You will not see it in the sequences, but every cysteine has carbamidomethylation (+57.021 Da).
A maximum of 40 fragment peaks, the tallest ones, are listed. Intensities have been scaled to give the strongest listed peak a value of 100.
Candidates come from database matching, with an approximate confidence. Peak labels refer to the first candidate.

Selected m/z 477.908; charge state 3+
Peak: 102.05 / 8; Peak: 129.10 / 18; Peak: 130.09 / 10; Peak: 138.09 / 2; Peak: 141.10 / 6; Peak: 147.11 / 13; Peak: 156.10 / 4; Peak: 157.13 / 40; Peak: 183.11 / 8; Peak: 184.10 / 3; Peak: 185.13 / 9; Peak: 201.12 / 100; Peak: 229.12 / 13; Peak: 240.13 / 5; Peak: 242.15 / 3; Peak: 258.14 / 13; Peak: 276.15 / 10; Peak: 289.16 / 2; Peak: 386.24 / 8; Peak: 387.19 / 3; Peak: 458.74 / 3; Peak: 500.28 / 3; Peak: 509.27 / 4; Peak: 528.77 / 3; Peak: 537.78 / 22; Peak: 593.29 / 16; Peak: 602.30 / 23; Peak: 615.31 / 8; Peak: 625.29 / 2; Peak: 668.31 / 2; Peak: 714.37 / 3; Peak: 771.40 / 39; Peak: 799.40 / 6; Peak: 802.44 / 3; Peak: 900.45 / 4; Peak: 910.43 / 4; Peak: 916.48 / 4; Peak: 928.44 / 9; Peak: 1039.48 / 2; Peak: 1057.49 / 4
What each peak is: 147.11 y1 +K; 276.15 y2 +E; 802.44 y6; 916.48 y7 +N; 458.74 y7^2; 509.27 y8^2 +T; 537.78 y9^2 +G; 602.30 y10^2 +E; 229.12 b2 +DL; 129.10 y1-H2O; 130.09 y1-NH3; 258.14 y2-H2O; 387.19 y3-H2O; 528.77 y9-H2O^2; 593.29 y10-H2O^2; 201.12 a2; 102.05 imm E
Putative peptide: DLEGTNQRLEEK [almost certain]
Modified residues: none
Formula: C58H98N18O24
Theoretical neutral mass: 1430.7001 Da
Matched intensity: 60%
Bonds covered: 7 of 11
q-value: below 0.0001
Source protein: Myosin-9 (MYH9, A0A671YF00)
Residues: 1405-1416
Species: Sparus aurata
Neutral mass: 1430.702 Da

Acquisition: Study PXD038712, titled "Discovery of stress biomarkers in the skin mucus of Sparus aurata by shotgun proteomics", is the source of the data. Organism of origin: Sparus aurata. Conditions of this sample: material: skin mucus; treatment: repeated net-handling. Digestion enzyme: trypsin. Instrument = Q Exactive.